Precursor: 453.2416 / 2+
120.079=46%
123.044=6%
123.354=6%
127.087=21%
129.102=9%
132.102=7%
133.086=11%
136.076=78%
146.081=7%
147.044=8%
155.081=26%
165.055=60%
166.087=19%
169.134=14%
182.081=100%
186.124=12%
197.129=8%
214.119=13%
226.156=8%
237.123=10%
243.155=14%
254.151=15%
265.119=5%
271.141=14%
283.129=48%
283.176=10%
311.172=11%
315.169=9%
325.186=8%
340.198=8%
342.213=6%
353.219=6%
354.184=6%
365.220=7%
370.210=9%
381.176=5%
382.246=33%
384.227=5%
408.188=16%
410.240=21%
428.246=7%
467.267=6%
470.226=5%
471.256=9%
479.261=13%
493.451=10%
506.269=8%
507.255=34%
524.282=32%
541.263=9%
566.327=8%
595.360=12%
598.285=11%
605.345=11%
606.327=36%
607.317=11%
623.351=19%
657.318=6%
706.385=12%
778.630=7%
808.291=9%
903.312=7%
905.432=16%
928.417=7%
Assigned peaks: 182.081 = y1 +Y, 283.129 = y2 +T, 155.081 = b2 +GP, 254.151 = b3 +V, 311.172 = b4 +G, 410.240 = b5 +V, 524.282 = b6 +N, 623.351 = b7 +V, 265.119 = y2-H2O, 506.269 = b6-H2O, 507.255 = b6-NH3, 605.345 = b7-H2O, 606.327 = b7-NH3, 706.385 = b8-H2O, 127.087 = a2, 226.156 = a3, 283.176 = a4, 382.246 = a5, 595.360 = a7, 169.134 = PV-CO internal, 186.124 = VN-CO internal, 197.129 = PV internal, 214.119 = VN internal, 271.141 = GVN internal, 353.219 = PVGV internal, 370.210 = VGVN internal, 566.327 = PVGVNV internal, 136.076 = immonium Y
Top candidate: GPVGVNVTY (0.99)
Modifications: none
Monoisotopic mass: 904.4654 Da
Intensity explained: 61%
Bond coverage: 7 of 8
Taxon: Homo sapiens
Precursor neutral mass: 904.469 Da
Order not fixed by the main ion series: G1-P2

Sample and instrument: organism=Homo sapiens. Sample details: strain: C1R.B*35:01; material: B-lymphoblastoid cells; genotype: transfected with HLA-B*35:01; treatment: uninfected; extract: HLA class I peptides immunopurified with W6/32 antibody; fraction: pool 4. Undigested sample; no protease applied. Spectra were acquired on Q Exactive.